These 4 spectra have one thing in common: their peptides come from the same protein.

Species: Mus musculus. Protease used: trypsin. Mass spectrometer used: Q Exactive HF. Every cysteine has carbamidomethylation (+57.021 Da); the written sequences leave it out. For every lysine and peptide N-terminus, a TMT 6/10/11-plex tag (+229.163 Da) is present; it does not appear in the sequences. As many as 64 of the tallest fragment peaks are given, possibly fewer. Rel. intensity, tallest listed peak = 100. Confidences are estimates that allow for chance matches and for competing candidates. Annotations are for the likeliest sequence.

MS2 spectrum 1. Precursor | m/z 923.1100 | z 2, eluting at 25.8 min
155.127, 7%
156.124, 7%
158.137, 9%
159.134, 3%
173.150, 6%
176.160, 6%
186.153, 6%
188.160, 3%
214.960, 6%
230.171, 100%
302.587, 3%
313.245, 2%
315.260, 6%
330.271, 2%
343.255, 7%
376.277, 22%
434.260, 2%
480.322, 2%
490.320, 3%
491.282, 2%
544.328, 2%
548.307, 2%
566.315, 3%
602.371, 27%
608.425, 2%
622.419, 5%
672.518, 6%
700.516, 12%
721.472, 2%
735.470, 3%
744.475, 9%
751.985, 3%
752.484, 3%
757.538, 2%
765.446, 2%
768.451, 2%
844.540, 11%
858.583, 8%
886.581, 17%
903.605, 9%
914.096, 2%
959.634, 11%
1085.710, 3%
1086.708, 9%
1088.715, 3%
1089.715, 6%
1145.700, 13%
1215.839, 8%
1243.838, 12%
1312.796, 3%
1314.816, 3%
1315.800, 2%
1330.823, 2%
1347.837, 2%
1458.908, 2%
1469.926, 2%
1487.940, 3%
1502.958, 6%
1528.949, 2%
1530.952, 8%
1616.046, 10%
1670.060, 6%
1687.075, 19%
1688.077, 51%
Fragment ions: 230.17 cleaved tag, 315.26 a1+, 343.26 b1+, 376.28 y1+, 480.32 y4++, 544.33 internal KGE, 602.37 y3+, 622.42 b5++, 672.52 a2+, 700.52 b2+, 735.47 b7++, 751.99 y7++, 752.48 y7++ 13C, 757.54 b3+, 858.58 a4+, 886.58 b4+, 914.10 precursor-H2O++, 959.63 y4+, 1145.70 y6+, 1215.84 a5+, 1243.84 b5+, 1469.93 b7+, 1502.96 y7+
Leading candidate: LKGEKPEK
Conf.: near certain, 99%

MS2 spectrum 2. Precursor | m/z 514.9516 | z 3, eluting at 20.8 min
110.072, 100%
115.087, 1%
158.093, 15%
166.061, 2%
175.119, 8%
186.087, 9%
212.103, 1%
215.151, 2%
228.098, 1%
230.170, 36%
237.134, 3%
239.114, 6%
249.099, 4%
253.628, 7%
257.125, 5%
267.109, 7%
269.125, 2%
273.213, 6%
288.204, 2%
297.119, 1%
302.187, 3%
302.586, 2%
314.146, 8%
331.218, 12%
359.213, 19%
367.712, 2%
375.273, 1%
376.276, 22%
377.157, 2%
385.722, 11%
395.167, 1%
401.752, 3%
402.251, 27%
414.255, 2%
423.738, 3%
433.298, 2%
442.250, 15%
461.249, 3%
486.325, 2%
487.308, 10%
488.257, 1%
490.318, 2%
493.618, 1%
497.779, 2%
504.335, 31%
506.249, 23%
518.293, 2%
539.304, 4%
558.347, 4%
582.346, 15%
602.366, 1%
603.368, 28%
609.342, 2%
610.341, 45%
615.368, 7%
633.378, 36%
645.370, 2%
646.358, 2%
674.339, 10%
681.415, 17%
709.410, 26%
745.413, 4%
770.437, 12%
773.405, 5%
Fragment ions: 110.07 immonium H, 230.17 cleaved tag, 237.13 internal VH, 239.11 internal HE-CO, 249.10 internal HE-H2O, 267.11 internal HE, 331.22 a1+, 359.21 b1+, 376.28 y1+, 377.16 internal HEQ-H2O, 385.72 y4++, 395.17 internal HEQ, 442.25 b2-CH4SO+, 486.33 y2-H2O+, 487.31 y2-NH3+, 493.62 precursor-CH4SO+++, 504.34 y2+, 506.25 b2+, 539.30 b3-CH4SO+, 610.34 b4-CH4SO+, 615.37 y3-H2O+, 633.38 y3+, 674.34 b4+, 709.41 b5-CH4SO+, 745.41 a5+, 770.44 y4+, 773.41 b5+
Leading candidate: EM[Oxidation]PAVHEQK
Conf.: near certain, 99%

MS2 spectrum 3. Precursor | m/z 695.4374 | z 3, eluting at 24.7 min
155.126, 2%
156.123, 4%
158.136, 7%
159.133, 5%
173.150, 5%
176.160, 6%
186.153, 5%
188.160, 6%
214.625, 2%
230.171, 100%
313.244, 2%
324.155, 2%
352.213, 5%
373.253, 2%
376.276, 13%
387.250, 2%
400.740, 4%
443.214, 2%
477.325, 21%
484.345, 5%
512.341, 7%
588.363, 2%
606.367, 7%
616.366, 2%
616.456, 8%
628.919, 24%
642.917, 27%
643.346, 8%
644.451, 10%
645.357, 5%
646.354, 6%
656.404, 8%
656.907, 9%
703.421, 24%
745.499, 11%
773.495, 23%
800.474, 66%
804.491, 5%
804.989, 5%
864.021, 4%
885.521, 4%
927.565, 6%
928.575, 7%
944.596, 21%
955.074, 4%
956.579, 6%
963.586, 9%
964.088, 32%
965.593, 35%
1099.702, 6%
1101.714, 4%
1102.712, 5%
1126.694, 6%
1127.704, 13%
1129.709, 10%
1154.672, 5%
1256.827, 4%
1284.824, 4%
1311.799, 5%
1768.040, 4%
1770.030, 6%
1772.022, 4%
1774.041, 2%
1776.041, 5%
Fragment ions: 230.17 cleaved tag, 324.16 internal PPE, 352.21 y4++, 376.28 y1+, 387.25 b3++, 400.74 y5++, 477.33 y2+, 512.34 internal PGK, 606.37 y3+, 616.46 a2+, 642.92 b6++, 644.45 b2+, 656.40 y8++, 656.91 y8++ 13C, 703.42 y4+, 745.50 a3+, 773.50 b3+, 800.47 y5+, 804.49 b9++, 804.99 b9++ 13C, 927.57 b5+, 1256.83 a6+, 1284.82 b6+, 1311.80 y8+
Leading candidate: GKEPGKPPETK
Conf.: near certain, 99%

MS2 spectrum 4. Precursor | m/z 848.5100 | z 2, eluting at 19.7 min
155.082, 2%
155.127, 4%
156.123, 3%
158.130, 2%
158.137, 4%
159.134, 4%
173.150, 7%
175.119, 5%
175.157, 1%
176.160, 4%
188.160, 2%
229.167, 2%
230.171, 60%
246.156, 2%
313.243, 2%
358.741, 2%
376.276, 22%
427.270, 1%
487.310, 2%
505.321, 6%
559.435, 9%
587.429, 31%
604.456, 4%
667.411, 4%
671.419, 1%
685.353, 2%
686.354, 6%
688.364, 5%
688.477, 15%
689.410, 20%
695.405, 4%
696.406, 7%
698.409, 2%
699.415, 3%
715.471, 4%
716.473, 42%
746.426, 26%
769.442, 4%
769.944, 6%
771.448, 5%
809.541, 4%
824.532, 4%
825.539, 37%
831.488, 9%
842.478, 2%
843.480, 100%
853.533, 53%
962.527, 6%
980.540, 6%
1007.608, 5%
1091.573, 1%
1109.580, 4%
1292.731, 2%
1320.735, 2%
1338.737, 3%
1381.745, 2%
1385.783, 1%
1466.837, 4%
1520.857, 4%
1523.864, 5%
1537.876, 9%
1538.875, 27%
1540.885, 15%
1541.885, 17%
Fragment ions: 155.08 internal PG, 230.17 cleaved tag, 376.28 y1+, 487.31 y2-H2O+, 505.32 y2+, 559.44 a1+, 587.43 b1+, 688.48 a2+, 689.41 y4+, 716.47 b2+, 746.43 y5+, 825.54 a3+, 843.48 y6+, 853.53 b3+, 962.53 y7-H2O+, 980.54 y7+, 1007.61 b5+, 1091.57 y8-H2O+, 1109.58 y8+, 1320.74 b8+
Leading candidate: KEHPGPSEK
Conf.: near certain, 99%

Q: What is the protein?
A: Triadin (Trdn, E9Q9K5).

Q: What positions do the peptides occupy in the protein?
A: LKGEKPEK (175-182), EMPAVHEQK (254-262), GKEPGKPPETK (344-354), KEHPGPSEK (406-414).

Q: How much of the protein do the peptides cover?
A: That is 37 of 693 residues, so 5%.